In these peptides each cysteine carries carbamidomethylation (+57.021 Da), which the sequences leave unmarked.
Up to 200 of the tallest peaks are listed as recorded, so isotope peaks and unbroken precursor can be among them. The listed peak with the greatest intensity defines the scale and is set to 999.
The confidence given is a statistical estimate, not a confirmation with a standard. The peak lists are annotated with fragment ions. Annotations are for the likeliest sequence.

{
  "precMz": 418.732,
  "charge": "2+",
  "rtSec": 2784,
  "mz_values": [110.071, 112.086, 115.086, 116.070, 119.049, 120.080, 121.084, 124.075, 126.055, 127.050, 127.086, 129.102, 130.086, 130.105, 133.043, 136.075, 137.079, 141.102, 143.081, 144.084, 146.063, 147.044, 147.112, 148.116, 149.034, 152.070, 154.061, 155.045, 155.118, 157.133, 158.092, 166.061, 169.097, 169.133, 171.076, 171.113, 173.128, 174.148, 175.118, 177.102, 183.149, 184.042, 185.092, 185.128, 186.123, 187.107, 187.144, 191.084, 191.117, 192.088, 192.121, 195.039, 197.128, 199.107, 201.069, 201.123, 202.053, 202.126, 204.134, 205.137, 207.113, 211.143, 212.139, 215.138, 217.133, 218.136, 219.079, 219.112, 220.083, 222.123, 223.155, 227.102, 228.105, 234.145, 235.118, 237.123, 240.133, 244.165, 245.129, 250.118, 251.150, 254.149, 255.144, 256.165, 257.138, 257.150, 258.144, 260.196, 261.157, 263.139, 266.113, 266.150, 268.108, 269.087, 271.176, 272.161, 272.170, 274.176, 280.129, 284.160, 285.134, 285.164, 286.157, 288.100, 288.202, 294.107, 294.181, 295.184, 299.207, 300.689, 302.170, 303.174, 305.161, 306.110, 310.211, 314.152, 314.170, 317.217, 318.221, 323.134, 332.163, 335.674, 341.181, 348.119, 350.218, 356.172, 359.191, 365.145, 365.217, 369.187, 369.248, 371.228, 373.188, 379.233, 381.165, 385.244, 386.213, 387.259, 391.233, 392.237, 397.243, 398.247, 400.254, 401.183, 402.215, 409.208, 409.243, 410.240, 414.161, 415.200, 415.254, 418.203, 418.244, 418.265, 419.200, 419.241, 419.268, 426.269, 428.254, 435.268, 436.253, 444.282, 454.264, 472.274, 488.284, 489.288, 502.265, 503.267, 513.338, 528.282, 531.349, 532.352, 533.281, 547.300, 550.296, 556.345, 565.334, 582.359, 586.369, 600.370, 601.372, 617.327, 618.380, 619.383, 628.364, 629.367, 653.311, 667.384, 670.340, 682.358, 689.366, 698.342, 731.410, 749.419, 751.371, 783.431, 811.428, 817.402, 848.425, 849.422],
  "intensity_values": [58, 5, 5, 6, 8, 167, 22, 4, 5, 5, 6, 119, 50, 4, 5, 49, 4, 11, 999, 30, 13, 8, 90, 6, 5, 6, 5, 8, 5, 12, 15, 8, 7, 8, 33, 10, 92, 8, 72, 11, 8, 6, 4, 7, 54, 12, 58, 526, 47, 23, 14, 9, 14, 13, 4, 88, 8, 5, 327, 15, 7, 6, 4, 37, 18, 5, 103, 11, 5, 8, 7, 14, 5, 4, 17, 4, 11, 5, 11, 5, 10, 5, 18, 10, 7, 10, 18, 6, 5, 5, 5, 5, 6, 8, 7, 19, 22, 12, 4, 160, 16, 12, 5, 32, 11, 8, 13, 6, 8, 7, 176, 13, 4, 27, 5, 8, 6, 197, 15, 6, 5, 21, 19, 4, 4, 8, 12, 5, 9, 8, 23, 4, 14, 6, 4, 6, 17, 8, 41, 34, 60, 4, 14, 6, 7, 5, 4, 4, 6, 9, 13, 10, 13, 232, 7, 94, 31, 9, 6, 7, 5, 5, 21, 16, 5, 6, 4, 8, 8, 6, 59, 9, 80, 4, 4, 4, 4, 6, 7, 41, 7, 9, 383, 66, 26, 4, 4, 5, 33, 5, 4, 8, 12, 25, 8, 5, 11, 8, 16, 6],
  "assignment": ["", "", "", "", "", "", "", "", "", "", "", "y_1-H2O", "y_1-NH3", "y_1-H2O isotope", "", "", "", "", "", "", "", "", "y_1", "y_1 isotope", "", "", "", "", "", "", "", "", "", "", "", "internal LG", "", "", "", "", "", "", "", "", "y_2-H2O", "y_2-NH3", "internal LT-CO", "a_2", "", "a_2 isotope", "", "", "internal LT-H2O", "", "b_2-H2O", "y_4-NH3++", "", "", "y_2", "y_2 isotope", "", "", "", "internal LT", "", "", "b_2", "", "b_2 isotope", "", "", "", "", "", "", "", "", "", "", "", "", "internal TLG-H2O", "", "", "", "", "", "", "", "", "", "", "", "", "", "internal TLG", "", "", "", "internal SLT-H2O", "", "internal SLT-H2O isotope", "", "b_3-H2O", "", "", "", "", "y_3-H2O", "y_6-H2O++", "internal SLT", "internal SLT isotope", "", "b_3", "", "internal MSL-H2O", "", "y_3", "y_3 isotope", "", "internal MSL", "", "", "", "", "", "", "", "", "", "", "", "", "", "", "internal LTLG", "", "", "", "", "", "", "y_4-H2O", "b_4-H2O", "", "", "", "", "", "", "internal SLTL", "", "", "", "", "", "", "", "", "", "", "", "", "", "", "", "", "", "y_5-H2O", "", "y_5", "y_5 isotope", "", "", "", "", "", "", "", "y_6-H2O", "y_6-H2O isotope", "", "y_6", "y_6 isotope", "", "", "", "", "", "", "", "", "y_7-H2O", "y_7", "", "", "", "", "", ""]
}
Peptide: SMSLTLGK
Certainty: 0.99
Modified residues: none
Chemical formula: C35H65N9O12S
Theoretical neutral mass: 835.4473 Da
Matched intensity: 47%
From protein: Inositol 1,4,5-triphosphate receptor associated 1 (IRAG1, Q9Y6F6)
Position in protein: 674-681
Measured neutral mass: 835.449 Da

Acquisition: Sample from Homo sapiens. Sample conditions: clinical group: histologically normal; time: adult; material: rectum; extract: basic reversed-phase peptide fractionation; method: basic reversed-phase fractionation, LTQ Orbitrap Elite; fraction: 11. The digest was prepared with trypsin. Fragmentation by HCD.